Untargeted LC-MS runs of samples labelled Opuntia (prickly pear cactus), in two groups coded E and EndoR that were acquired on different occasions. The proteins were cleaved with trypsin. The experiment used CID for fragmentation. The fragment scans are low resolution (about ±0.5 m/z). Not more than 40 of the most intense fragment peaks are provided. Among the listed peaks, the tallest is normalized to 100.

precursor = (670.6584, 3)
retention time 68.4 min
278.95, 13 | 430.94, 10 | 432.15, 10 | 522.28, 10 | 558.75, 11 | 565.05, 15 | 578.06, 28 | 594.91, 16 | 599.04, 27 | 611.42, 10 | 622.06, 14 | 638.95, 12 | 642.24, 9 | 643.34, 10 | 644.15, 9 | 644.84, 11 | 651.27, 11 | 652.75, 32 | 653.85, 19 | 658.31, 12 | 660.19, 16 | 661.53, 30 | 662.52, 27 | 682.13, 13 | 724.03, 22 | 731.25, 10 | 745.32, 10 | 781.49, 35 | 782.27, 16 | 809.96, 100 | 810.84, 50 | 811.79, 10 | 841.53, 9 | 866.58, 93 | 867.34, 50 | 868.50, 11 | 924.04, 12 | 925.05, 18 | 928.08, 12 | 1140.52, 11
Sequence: YDIGN(deam)GFGHFGIAVEDVAK (90%)
Elemental formula: C92H132N22O29 | Precursor mass error: +0.2 ppm | Bond coverage: 8 of 18 | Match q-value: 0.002 | Measured neutral mass: 2008.953 Da
Ions assigned: y4 432.15, y6 +VE 660.19, y7 +A 731.25, y12^2 622.06, y14^2 +GF 724.03, y15^2 +N(deam) 781.49, y16^2 +G 809.96, y17^2 +I 866.58, y17^3 578.06, b2 +YD 278.95, y6-NH3 643.34